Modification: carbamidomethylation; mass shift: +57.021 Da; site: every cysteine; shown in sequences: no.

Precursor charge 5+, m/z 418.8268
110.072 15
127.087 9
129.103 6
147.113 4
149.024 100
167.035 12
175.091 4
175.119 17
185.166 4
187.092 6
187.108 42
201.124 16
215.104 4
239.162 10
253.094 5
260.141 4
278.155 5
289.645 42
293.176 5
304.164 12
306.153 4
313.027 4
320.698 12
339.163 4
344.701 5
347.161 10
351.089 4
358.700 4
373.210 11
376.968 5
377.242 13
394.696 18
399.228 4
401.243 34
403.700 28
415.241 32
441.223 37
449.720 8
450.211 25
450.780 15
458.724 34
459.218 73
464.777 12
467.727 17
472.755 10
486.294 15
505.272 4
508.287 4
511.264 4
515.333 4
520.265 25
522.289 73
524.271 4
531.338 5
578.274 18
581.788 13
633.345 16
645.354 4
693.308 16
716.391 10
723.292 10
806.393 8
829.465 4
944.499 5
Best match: GRAKTMALVDIQLDHHER - near certain
Mods: none
Elemental formula: C88H148N30O27S
Mass error: +6.0 ppm
Matched intensity: 56%
Bonds covered: 12 of 17
From protein: Platelet-derived growth factor D (PDGFD, Q9GZP0)
Species: Homo sapiens
Precursor neutral mass: 2089.098 Da
Order not shown by the fragments: G1-M6
Peak annotations:
imm H 110.07
y1+ 175.12
int. VD-CO 187.11
int. VD 215.10
int. DH 253.09
y4++ 289.65
y2+ 304.16
y5++ 347.16
b7++ 358.70
y6-H2O++ 394.70
int. ALVD 399.23
y6++ 403.70
b8++ 415.24
y3+ 441.22
y7-H2O++ 458.72
y7-NH3++ 459.22
b9++ 464.78
y7++ 467.73
b10++ 522.29
y8++ 524.27
y4+ 578.27
y9++ 581.79
b6+ 645.35
y5+ 693.31
b7+ 716.39
y6+ 806.39
b8+ 829.47

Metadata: The biological material was derived from Homo sapiens. Proteins were digested with trypsin. Fragmentation method: HCD.